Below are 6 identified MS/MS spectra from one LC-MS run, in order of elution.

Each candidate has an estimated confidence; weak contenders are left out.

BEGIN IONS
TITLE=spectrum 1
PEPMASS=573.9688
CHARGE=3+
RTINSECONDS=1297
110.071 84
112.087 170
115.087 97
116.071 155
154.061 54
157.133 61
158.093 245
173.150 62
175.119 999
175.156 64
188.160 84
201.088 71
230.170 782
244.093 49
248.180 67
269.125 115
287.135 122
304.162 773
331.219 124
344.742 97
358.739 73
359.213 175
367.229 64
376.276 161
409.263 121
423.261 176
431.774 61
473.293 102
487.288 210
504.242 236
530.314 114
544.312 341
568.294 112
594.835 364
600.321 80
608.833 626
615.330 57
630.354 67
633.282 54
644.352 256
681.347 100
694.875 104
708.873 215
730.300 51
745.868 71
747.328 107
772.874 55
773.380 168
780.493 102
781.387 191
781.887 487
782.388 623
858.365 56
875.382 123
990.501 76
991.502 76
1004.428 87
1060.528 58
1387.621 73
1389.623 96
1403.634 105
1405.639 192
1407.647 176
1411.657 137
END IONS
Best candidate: (+229.16)-EK(+229.16)EQNEAEER
Estimated probability: 0.99
Fragment assignments:
112.09 → Imm-R-NH3
158.09 → y1-NH3
175.12 → y1
201.09 → internal EA
230.17 → intact tag
244.09 → internal NE
287.14 → y2-NH3
304.16 → y2
331.22 → a1
358.74 → b2²⁺
359.21 → b1
423.26 → b3²⁺
487.29 → b4²⁺
504.24 → y4
544.31 → b5²⁺
568.29 → precursor-NH3³⁺
600.32 → b6-NH3²⁺
608.83 → b6²⁺
633.28 → y5
644.35 → b7²⁺
681.35 → y9²⁺
708.87 → b8²⁺
730.30 → y6-NH3
747.33 → y6
858.37 → y7-NH3
875.38 → y7
1004.43 → y8

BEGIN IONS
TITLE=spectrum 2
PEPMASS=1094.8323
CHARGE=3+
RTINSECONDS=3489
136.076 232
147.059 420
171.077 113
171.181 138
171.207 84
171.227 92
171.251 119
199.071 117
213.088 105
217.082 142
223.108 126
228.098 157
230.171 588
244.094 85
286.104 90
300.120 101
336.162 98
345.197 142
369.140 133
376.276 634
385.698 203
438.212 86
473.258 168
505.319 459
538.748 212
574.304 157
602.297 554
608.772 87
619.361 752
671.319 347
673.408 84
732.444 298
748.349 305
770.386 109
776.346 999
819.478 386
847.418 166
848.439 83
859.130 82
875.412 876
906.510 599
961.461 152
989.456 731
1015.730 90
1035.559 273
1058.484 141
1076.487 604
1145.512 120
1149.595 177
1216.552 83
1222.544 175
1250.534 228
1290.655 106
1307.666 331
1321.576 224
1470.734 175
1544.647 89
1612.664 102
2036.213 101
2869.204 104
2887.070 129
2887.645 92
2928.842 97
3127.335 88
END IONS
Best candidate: [+229.1629]-DQEC[+71.0371]VNSC[+71.0371]ASSETSYGTNESSLNEK[+229.1629]
Estimated probability: 0.90
Fragment assignments:
136.08 → Imm-Y
199.07 → internal SE-H2O
217.08 → internal SE
230.17 → intact tag
244.09 → internal NE
345.20 → b1
376.28 → y1
473.26 → b2
505.32 → y2
574.30 → a3
602.30 → b3
619.36 → y3
732.44 → y4
748.35 → a4
770.39 → y12-H2O²⁺
776.35 → b4
819.48 → y5
847.42 → a5
875.41 → b5
906.51 → y6
961.46 → a6
989.46 → b6
1035.56 → y7
1058.48 → b7-H2O
1076.49 → b7
1149.60 → y8
1222.54 → a8
1250.53 → b8
1307.67 → y10
1321.58 → b9
1470.73 → y11

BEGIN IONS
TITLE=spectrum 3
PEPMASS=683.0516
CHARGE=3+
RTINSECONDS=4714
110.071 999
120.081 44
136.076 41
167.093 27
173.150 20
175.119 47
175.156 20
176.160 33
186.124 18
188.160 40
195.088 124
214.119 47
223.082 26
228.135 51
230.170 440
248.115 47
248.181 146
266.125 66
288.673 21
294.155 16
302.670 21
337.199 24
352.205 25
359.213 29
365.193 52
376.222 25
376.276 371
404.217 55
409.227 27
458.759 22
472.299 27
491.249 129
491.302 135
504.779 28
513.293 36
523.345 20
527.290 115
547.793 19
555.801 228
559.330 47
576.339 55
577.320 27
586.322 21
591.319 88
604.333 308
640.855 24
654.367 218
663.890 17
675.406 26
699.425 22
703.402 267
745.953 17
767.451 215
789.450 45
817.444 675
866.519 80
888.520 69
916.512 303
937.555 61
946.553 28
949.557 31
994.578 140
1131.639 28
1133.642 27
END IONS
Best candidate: [+229.1629]-C[+71.0371]SLVNVHGAVLYDK[+229.1629]
Estimated probability: 0.90
Fragment assignments:
110.07 → Imm-H
136.08 → Imm-Y
167.09 → internal HG-CO
186.12 → internal VN-CO
195.09 → internal HG
214.12 → internal VN
228.14 → internal GAV
230.17 → intact tag
266.13 → internal HGA
294.16 → internal VHG
365.19 → internal VHGA
376.22 → a1
376.28 → y1
404.22 → b1
491.25 → b2
491.30 → y2
527.29 → b7²⁺
555.80 → b8²⁺
576.34 → a3
586.32 → b3-H2O
591.32 → b9²⁺
604.33 → b3
640.86 → b10²⁺
654.37 → y3
675.41 → a4
703.40 → b4
767.45 → y4
789.45 → a5
817.44 → b5
866.52 → y5
888.52 → a6
916.51 → b6
937.56 → y6
994.58 → y7
1131.64 → y8

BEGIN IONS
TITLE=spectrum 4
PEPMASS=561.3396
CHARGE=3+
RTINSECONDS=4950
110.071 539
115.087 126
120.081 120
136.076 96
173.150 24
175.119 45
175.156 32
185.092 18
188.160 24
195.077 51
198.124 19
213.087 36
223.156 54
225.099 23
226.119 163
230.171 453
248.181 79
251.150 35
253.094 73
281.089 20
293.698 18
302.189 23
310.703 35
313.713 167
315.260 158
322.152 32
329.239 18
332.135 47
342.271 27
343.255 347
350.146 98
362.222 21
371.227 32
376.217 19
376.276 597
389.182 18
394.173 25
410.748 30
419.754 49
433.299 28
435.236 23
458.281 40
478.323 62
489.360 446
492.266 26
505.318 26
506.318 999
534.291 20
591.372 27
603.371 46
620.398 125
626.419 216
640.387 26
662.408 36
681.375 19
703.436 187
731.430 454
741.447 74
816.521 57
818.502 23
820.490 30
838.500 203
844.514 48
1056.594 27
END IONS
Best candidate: (+229.16)-IYPQIPDHLK(+229.16)
Estimated probability: 0.99
Fragment assignments:
110.07 → Imm-H
136.08 → Imm-Y
185.09 → internal PD-CO
198.12 → internal PQ-CO
213.09 → internal PD
223.16 → internal HL-CO
225.10 → internal DH-CO
226.12 → internal PQ
230.17 → intact tag
251.15 → internal HL
253.09 → internal DH
313.71 → y3²⁺
315.26 → a1
343.26 → b1
350.15 → internal PDH
362.22 → y4-H2O²⁺
371.23 → y4²⁺
376.28 → y1
389.18 → internal YPQ
410.75 → y5-H2O²⁺
419.75 → y5²⁺
478.32 → a2
489.36 → y2
506.32 → b2
603.37 → b3
626.42 → y3
703.44 → a4
731.43 → b4
741.45 → y4
816.52 → a5
820.49 → y5-H2O
838.50 → y5
844.51 → b5
1056.59 → b7

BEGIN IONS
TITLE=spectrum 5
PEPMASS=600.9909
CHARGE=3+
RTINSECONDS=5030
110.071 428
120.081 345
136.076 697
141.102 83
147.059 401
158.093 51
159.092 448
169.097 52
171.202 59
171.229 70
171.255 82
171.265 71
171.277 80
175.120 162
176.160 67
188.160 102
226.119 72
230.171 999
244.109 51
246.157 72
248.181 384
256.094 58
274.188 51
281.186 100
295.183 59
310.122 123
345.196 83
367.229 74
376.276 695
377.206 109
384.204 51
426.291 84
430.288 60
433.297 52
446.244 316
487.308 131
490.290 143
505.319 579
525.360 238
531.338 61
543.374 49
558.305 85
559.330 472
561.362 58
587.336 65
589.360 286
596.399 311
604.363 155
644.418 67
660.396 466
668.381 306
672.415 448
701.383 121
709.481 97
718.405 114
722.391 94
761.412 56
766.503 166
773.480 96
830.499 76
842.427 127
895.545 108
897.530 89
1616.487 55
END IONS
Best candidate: [+229.1629]-M[+15.9949]LVALGEC[+71.0371]YEK[+229.1629]
Estimated probability: 0.90
Fragment assignments:
136.08 → Imm-Y
230.17 → intact tag
376.28 → y1
377.21 → b1
426.29 → b2-CH4SO
487.31 → y2-H2O
490.29 → b2
505.32 → y2
525.36 → b3-CH4SO
561.36 → a3
589.36 → b3
596.40 → b4-CH4SO
660.40 → b4
668.38 → y3
709.48 → b5-CH4SO
766.50 → b6-CH4SO
773.48 → b5
830.50 → b6
842.43 → y4
895.55 → b7-CH4SO

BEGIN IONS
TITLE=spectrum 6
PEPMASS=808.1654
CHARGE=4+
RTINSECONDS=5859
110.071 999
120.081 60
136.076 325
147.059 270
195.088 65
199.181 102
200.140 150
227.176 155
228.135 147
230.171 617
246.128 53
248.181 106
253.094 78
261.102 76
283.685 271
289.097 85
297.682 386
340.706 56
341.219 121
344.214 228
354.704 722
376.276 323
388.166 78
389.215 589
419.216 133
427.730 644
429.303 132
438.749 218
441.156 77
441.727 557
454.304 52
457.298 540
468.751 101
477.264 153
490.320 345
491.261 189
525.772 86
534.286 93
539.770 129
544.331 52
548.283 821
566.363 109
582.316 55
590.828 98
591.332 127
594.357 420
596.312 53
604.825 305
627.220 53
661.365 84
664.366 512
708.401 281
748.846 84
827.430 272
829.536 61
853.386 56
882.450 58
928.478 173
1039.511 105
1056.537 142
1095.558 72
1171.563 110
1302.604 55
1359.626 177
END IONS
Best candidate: [+229.1629]-NLHNC[+71.0371]VNIILLADHGMDQTYC[+71.0371]NK[+229.1629]
Estimated probability: 0.90
Fragment assignments:
110.07 → Imm-H
136.08 → Imm-Y
195.09 → internal HG
199.18 → internal II-CO
200.14 → internal NI-CO
227.18 → internal II
228.14 → internal NI
230.17 → intact tag
253.09 → internal DH
261.10 → internal NC[+71.0371]-CO
289.10 → internal NC[+71.0371]
297.68 → b3²⁺
341.22 → internal NII
344.21 → b1
354.70 → b4²⁺
376.28 → y1
388.17 → internal NC[+71.0371]V
429.30 → a2
441.16 → internal DHGM
441.73 → b5²⁺
454.30 → internal NIIL
457.30 → b2
490.32 → y2
491.26 → b6²⁺
539.77 → b7-NH3²⁺
548.28 → b7²⁺
566.36 → a3
594.36 → b3
596.31 → b8-NH3²⁺
604.83 → b8²⁺
661.37 → b9²⁺
664.37 → y3
708.40 → b4
748.85 → y10²⁺
827.43 → y4
882.45 → b5
928.48 → y5
1039.51 → y6-NH3
1056.54 → y6
1095.56 → b7
1171.56 → y7
1302.60 → y8
1359.63 → y9

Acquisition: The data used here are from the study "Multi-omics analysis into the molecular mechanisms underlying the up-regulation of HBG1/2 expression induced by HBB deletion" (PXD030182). The sample comes from Homo sapiens. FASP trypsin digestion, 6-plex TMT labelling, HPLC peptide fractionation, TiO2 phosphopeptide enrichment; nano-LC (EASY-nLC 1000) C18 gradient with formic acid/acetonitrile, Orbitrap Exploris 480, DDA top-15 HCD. The sample: strain: HUDEP2; material: cells; mixed conditions: wild type and HBB knockout. The enzyme used for digestion was trypsin. Fragmentation type: HCD.